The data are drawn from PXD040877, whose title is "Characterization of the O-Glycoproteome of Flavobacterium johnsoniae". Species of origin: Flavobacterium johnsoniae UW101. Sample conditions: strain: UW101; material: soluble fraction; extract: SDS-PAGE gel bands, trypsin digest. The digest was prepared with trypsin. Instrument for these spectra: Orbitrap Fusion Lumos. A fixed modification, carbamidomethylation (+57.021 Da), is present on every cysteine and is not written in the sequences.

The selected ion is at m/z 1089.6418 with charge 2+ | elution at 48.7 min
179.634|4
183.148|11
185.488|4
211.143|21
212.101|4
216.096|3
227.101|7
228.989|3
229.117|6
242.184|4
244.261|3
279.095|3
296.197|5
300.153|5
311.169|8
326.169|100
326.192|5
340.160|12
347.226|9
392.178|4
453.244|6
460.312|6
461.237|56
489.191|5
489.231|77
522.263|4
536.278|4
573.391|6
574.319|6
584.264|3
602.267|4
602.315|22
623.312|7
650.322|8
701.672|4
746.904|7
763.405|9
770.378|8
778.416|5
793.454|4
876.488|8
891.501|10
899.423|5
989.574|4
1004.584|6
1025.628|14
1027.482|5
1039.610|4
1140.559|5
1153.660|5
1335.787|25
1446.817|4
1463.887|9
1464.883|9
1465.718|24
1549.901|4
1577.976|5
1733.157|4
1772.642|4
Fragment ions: 347.226 y3, 460.312 y4, 573.391 y5, 1025.628 y9, 1335.787 y12, 1463.887 y13, 211.143 b2, 326.169 b3, 489.231 b4, 602.315 b5, 1039.610 b9, 1153.660 b10, 746.904 b13^2, 242.184 y2-18, 183.148 a2, 461.237 a4, 574.319 a5, 212.101 internal-NP, 279.095 internal-DY, 311.169 internal-PVN, 340.160 internal-PNQ, 392.178 internal-DYL, 453.244 internal-PNQI, 522.263 internal-PVNPN, 650.322 internal-PVNPNQ, 1464.883 y13 M+1
Call: [+26.0157]-IADYLIKPVNPNQILLSLK
Match confidence: 0.90
Mods: an acetaldehyde adduct on the N-terminus | Bond coverage: 12 of 18 | Neutral mass: 2177.269 Da | Residues whose order the peaks leave open: I1-A2, P8-V9, P11-Q13, S17-K19